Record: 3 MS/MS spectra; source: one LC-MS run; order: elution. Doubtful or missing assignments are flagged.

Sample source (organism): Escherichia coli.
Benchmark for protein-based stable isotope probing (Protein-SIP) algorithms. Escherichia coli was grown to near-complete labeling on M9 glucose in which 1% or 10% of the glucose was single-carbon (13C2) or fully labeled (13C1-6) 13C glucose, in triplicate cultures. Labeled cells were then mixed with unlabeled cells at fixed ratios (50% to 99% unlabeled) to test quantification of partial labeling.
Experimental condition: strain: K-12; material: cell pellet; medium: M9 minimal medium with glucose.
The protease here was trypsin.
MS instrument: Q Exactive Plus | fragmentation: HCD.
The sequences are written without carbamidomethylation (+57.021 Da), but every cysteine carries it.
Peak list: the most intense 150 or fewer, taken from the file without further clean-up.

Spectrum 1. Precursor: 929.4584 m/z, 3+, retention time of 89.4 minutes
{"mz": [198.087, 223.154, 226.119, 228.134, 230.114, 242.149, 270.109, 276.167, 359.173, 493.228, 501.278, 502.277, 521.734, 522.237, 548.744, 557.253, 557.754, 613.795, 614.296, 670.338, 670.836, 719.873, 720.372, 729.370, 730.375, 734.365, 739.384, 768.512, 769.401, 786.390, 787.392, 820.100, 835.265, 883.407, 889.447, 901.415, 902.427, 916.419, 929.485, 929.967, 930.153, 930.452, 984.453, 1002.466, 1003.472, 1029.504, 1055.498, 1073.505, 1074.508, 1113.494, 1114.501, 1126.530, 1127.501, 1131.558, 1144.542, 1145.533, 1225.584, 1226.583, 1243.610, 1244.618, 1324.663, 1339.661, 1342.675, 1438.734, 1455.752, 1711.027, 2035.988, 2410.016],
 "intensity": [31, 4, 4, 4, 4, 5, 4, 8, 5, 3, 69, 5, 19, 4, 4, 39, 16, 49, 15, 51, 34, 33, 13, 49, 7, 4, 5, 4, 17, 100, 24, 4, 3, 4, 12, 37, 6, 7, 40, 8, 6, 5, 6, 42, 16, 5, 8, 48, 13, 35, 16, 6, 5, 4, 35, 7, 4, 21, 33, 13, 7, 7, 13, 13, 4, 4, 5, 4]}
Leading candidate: no peptide assigned

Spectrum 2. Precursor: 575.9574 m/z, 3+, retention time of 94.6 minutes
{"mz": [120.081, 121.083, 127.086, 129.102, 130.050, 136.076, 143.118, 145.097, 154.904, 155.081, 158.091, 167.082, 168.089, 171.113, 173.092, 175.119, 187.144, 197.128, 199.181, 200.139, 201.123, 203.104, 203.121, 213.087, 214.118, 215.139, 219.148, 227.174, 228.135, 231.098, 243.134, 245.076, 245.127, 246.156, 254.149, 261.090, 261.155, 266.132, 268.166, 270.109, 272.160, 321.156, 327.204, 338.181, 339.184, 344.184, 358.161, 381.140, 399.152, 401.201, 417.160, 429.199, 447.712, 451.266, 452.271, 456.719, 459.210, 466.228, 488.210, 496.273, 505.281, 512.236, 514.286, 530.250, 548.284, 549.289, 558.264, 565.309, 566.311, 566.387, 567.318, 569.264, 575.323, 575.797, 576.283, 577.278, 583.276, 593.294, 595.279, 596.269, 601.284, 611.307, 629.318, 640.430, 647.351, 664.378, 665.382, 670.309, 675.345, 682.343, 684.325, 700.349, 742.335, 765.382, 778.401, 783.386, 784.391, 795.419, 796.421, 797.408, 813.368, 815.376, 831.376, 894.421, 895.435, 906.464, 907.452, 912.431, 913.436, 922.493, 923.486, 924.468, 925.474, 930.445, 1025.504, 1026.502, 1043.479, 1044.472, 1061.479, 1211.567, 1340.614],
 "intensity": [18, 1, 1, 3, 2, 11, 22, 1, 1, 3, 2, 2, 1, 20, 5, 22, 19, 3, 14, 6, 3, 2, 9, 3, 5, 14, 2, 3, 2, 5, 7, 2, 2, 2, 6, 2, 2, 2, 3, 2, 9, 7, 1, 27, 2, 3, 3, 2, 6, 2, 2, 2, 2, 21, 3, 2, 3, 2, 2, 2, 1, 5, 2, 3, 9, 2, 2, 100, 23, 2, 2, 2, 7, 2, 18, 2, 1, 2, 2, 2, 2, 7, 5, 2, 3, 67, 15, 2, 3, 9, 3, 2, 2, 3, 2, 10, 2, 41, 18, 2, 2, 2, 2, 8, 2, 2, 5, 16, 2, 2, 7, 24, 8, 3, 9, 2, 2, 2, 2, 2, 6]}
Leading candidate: no peptide assigned

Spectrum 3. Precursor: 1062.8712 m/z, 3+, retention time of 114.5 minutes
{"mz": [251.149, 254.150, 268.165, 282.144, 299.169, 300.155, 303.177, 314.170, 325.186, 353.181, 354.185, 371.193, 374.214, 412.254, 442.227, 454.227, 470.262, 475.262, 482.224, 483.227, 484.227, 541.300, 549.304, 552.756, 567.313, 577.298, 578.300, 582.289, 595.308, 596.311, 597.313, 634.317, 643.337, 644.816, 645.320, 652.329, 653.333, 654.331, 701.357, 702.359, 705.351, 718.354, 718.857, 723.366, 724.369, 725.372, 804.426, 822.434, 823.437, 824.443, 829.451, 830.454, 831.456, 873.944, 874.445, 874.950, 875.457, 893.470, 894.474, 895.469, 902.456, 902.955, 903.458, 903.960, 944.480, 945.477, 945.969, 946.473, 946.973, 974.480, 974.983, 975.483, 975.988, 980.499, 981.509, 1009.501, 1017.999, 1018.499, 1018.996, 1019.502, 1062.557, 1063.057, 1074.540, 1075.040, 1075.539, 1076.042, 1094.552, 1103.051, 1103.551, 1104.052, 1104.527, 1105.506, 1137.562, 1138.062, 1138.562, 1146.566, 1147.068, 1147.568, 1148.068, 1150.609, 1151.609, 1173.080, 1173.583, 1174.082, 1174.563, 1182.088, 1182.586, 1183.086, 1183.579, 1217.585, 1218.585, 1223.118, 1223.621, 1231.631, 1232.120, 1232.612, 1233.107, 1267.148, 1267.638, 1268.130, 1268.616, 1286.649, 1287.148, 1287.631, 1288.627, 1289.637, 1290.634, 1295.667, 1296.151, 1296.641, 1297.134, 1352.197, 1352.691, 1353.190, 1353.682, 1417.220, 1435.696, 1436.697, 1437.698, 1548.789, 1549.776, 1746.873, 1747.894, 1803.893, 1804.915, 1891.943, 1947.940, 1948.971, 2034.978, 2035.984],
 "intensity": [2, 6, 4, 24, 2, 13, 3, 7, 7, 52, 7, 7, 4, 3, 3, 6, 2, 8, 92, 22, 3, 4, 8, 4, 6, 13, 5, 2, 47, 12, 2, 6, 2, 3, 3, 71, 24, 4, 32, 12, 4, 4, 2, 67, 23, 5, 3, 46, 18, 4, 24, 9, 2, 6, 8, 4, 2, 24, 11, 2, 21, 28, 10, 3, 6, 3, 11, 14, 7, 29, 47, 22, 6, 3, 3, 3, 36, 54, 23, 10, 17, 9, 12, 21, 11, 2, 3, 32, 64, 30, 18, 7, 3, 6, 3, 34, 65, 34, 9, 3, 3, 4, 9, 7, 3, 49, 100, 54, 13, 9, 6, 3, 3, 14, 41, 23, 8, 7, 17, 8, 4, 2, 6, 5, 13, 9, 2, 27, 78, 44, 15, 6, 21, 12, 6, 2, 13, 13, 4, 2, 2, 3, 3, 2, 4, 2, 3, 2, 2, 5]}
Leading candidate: none found